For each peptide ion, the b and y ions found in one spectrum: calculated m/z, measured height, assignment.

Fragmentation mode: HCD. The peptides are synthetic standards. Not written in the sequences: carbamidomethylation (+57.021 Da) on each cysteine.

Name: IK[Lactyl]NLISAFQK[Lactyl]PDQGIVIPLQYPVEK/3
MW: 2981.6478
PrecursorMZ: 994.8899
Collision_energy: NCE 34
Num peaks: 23
147.113 98 y1
276.155 96 y2
314.207 245 b2
371.229 36 b6(2+)
428.250 403 b3
472.277 633 y4
487.271 64 y8(2+)
541.334 316 b4
635.340 233 y5
644.369 40 b10(2+)
654.419 73 b5
741.451 28 b6
763.398 104 y6
812.488 51 b7
876.483 50 y7
959.556 65 b8
973.535 999 y8
1086.619 313 y9
1087.615 215 b9
1185.688 298 y10
1287.731 105 b10
1355.793 92 y12
1695.932 92 y15

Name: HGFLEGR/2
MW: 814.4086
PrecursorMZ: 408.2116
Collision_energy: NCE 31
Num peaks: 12
175.119 295 y1
195.088 416 b2
232.140 253 y2
311.171 5 y5(2+)
342.156 98 b3
361.183 62 y3
455.240 51 b4
474.267 116 y4
584.283 51 b5
621.336 287 y5
641.304 1 b6
678.357 999 y6

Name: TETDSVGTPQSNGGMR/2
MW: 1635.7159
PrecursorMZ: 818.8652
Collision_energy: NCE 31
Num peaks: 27
175.119 736 y1
231.098 416 b2
306.159 6 y2
332.145 180 b3
363.181 43 y3
420.202 91 y4
423.698 37 y8(2+)
474.222 62 y9(2+)
534.204 22 b5
534.245 63 y5
552.267 20 y11(2+)
595.783 42 y12(2+)
621.277 99 y6
633.273 29 b6
690.294 9 b7
749.336 11 y7
768.341 28 y15(2+)
791.342 28 b8
846.389 999 y8
888.395 3 b9
947.436 48 y9
1004.458 873 y10
1103.526 146 y11
1190.558 174 y12
1274.550 10 b13
1305.585 90 y13
1406.633 25 y14

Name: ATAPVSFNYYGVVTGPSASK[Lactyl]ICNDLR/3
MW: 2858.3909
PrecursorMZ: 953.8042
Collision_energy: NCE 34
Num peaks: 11
173.092 193 b2
175.119 811 y1
244.129 144 b3
288.203 999 y2
341.182 362 b4
440.250 101 b5
695.343 181 y12(2+)
951.457 166 b9
1171.542 124 b11
1344.160 160 y24(2+)
1389.679 745 y12

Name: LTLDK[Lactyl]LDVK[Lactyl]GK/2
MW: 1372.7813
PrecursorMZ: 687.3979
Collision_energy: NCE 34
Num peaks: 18
147.113 94 y1
204.134 396 y2
215.139 510 b2
328.223 8 b3
404.250 850 y3
443.250 92 b4
466.277 110 y7(2+)
503.319 407 y4
523.790 62 y8(2+)
580.332 90 y9(2+)
618.346 747 y5
643.366 40 b5
731.430 845 y6
871.477 31 b7
931.546 548 y7
1046.573 999 y8
1159.657 567 y9
1260.705 162 y10

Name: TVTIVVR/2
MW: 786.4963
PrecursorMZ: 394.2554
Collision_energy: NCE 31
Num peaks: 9
175.119 255 y1
201.123 299 b2
243.674 14 y4(2+)
274.187 30 y2
302.171 45 b3
373.256 149 y3
486.340 109 y4
587.388 999 y5
686.456 22 y6

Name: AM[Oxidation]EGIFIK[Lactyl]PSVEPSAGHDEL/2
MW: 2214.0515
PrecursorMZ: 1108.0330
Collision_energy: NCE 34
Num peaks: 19
219.080 209 b2
348.122 133 b3
405.144 280 b4
513.230 175 y4
518.228 156 b5
570.252 176 y5
619.288 27 y12(2+)
641.289 121 y6
665.296 128 b6
728.321 61 y7
778.380 56 b7
825.374 999 y8
954.416 84 y9
1053.485 54 y10
1140.517 94 y11
1237.570 818 y12
1437.686 295 y13
1550.770 88 y14
1697.838 69 y15

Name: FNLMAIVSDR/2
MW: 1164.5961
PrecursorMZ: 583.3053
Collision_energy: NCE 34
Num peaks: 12
175.119 320 y1
262.119 999 b2
290.146 26 y2
375.203 254 b3
377.178 125 y3
476.246 295 y4
577.280 28 b5
589.330 360 y5
660.367 923 y6
791.408 694 y7
904.492 496 y8
1018.535 97 y9

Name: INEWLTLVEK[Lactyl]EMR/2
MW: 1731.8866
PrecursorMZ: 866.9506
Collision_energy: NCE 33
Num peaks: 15
175.119 324 y1
228.134 393 b2
306.159 112 y2
357.177 411 b3
543.256 97 b4
635.318 134 y4
656.340 48 b5
714.374 259 b11(2+)
764.361 266 y5
863.429 448 y6
976.513 399 y7
1077.561 999 y8
1190.645 595 y9
1376.724 298 y10
1505.767 161 y11

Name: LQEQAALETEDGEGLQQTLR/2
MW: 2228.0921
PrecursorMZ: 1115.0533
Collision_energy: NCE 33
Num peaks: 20
175.119 242 y1
242.150 534 b2
288.203 87 y2
371.193 248 b3
389.251 184 y3
499.251 106 b4
517.309 148 y4
570.288 82 b5
645.368 221 y5
754.409 90 b7
815.473 507 y7
944.516 80 y8
1001.537 999 y9
1116.564 268 y10
1245.607 331 y11
1346.655 879 y12
1475.697 905 y13
1588.781 646 y14
1659.818 464 y15
1730.856 276 y16